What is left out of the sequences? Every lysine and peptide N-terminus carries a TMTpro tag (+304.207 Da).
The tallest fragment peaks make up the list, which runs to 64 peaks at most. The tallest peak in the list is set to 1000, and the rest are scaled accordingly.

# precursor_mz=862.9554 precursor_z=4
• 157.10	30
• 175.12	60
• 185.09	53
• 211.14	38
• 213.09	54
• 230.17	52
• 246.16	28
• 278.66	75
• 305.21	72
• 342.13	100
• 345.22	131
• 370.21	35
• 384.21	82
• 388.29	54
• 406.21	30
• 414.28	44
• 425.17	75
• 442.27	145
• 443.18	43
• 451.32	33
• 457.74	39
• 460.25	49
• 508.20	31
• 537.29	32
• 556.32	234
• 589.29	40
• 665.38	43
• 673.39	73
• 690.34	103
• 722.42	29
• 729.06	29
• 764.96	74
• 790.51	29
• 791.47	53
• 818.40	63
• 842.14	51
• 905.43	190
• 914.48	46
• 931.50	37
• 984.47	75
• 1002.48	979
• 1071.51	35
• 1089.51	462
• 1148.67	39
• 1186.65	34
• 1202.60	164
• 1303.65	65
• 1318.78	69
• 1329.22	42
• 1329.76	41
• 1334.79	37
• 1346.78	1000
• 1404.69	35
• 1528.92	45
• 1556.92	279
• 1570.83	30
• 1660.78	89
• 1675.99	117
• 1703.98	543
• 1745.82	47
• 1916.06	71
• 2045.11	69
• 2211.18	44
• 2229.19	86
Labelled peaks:
157.10: SP-CO internal
175.12: y1
185.09: SP internal
211.14: PL internal
213.09: PD internal
246.16: y2
278.66: b2 2+
305.21: intact tag
342.13: PDE internal
345.22: y3
384.21: b4 2+
414.28: a1
442.27: b1
443.18: PDET internal
457.74: b5 2+
460.25: y4
556.32: b2
589.29: y5
665.38: b6-NH3 2+
690.34: y6
722.42: b7 2+
790.51: FKPL internal
791.47: PNFK internal
818.40: y7
905.43: y8
914.48: b5
984.47: y9-H2O
1002.48: y9
1071.51: y10-H2O
1089.51: y10
1202.60: y11
1303.65: y12
1318.78: a6
1329.76: b6-NH3
1346.78: b6
1404.69: y13
1528.92: a8
1556.92: b8
1675.99: a9
1703.98: b9
1745.82: y16
1916.06: b11
2045.11: b12
2229.19: b14-H2O
Peptide matches:
#1 HNPNFKPLFPDETTLSPSQTEDVAR 0.99
Precursor mass error: +0.1 ppm
Matched intensity: 87%
Bond coverage: 22 of 24
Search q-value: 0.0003
Taxon: Mus musculus
Precursor neutral mass: 3447.792 Da

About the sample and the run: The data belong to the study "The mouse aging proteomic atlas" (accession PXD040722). This sample is of Mus musculus origin. Sample details: strain: C57BL/6J; genotype: wild type; mixed in run: ages 6, 15, 24 and 30 months. Cleavage enzyme: trypsin. Spectrometer: Orbitrap Fusion Lumos.